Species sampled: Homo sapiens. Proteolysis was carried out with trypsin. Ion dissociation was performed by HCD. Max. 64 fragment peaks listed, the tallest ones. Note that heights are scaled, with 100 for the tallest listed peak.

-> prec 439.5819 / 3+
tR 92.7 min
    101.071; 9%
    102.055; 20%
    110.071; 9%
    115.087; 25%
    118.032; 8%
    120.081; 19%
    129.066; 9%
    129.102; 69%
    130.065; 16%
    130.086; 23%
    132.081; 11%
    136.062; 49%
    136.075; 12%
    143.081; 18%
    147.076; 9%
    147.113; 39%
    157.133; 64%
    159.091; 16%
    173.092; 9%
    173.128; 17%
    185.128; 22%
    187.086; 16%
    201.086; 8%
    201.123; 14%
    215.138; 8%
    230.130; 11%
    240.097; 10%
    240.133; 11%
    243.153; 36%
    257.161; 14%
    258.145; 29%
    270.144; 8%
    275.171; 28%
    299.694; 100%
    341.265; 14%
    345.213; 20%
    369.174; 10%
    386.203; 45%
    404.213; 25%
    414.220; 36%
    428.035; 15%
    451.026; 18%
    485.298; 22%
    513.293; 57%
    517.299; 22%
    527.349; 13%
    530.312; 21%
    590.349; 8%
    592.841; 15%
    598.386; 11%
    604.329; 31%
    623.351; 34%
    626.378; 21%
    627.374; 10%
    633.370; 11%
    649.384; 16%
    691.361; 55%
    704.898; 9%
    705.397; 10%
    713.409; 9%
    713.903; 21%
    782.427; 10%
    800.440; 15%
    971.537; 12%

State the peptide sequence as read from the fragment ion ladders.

Neutral precursor mass: 1315.724 Da, from m/z 439.5819 at charge 3+.

y ladder, read from the C-terminal end, beginning with water plus a proton (19.018):
y1 147.113: +128.095 = K
y2 275.171: +128.058 = Q
y3 404.213: +129.042 = E
y4 517.299: +113.086 = L/I
y5 604.329: +87.030 = S
y6 691.361: +87.032 = S
Spacing between the final y ion and MH+: 625.37 = a stretch of undetermined residues

b series (read from the N-terminus; start 1.007, a proton):
b ion 414.220: +413.213 = a stretch of undetermined residues
b ion 513.293: +99.073 = V
b ion 626.378: +113.085 = L/I
b ion 713.409: +87.031 = S
b ion 800.440: +87.031 = S

That gives [413.213 Da]VLSSLEQK; these steps do not settle the rest. Leu and Ile weigh the same, so both are written L.

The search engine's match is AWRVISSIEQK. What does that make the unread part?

AWR accounts for the 413.213 gap (calc. 413.218).
The peptide's calculated mass is 1315.725 Da.

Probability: 0.90
Could also be: AWRVLSSIEQK 0.05
Ion assignments (first sequence):
- 147.113: y1
- 275.171: y2
- 404.213: y3
- 517.299: y4
- 604.329: y5
- 691.361: y6
- 530.312: y9++
- 623.351: y10++
- 414.220: b3
- 513.293: b4
- 626.378: b5
- 713.409: b6
- 800.440: b7
- 129.102: y1-H2O
- 130.086: y1-NH3
- 257.161: y2-H2O
- 258.145: y2-NH3
- 386.203: y3-H2O
- 782.427: b7-H2O
- 230.130: a2
- 485.298: a4
- 598.386: a5
- 101.071: immonium Q
- 102.055: immonium E
- 159.091: immonium W